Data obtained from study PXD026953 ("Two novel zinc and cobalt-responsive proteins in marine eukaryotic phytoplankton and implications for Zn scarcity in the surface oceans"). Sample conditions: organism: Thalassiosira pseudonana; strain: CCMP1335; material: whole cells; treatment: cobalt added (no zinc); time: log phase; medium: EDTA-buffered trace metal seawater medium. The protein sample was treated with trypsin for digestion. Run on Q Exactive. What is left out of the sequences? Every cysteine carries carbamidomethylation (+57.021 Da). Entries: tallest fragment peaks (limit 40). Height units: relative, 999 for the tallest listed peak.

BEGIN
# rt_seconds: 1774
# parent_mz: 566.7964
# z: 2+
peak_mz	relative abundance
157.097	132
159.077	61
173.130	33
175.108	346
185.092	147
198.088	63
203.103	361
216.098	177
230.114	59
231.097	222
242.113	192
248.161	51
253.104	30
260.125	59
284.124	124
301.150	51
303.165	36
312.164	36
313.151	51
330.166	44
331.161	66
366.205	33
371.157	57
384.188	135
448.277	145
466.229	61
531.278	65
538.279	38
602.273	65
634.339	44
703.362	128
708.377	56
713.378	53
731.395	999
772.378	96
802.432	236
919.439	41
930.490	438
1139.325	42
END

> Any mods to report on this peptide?
No, none.

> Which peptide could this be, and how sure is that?
TTGAAPGESLTK (prob. 99%)

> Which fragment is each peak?
y7: 731.395
y10: 930.490
b2: 203.103
a2: 175.108
y8: 802.432
b3-H2O: 242.113
b2-H2O: 185.092
y4: 448.277
b5-H2O: 384.188
int. PGE: 284.124
b4: 331.161
int. TG: 159.077
b3: 260.125
int. TGA: 230.114
int. PGES: 371.157
y7-H2O: 713.378
int. TGAA: 301.150
y2: 248.161
b4-H2O: 313.151
int. ESL: 330.166
y6: 634.339
a4: 303.165

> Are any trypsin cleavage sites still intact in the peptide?
None present.

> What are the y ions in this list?
y2, y4, y6, y7, y8 and y10.

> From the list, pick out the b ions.
b2, b3 and b4.